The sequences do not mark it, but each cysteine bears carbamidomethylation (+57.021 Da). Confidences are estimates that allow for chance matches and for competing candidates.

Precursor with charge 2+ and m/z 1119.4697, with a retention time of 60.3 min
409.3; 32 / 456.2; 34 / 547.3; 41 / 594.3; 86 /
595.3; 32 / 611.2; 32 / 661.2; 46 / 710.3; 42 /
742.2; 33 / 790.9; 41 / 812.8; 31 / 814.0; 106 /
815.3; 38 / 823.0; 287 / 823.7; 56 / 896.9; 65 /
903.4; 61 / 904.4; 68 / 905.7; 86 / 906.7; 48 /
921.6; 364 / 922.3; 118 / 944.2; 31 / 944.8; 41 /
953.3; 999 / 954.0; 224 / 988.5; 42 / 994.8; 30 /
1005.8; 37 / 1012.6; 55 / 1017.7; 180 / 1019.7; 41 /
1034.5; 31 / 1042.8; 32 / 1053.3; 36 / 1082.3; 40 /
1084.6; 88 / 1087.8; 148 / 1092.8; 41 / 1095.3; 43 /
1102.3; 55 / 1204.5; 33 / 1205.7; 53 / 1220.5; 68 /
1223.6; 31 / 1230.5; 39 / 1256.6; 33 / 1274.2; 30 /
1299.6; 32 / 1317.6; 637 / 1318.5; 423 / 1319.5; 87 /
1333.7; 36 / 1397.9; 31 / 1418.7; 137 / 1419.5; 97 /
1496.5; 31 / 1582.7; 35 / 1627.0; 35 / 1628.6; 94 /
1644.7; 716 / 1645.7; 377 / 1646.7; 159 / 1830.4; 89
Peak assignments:
595.3 y5
742.2 y6 +M[+15.9949]
1034.5 y8 +EY
1220.5 y10 +GE
1317.6 y11 +P
1418.7 y12 +T
1644.7 y14 +PE
823.0 y14++
953.3 y16++ +PY
1017.7 y17++ +E
594.3 b5
921.6 b8 +PET
1204.5 b11 +PGE
1333.7 b12 +E
1299.6 y11-H2O
814.0 y14-H2O++
903.4 b8-H2O
1318.5 y11 13C
1419.5 y12 13C
1645.7 y14 13C
Ranked matches:
1. GFEPYPETPGEEYM[+15.9949]SDSMR 0.60
2. GFEPYPETPGEEYMSDSM[+15.9949]R 0.40
Measured neutral mass: 2236.925 Da

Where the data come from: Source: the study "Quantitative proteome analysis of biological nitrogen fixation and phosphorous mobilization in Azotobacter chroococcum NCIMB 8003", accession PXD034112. Sample conditions: organism: Azotobacter chroococcum; strain: NCIMB 8003; material: cells. The sample was digested using trypsin. Spectra were acquired by CID fragmentation; the instrument was Orbitrap Fusion. Fragment masses are of low resolution, good to about 0.5 m/z.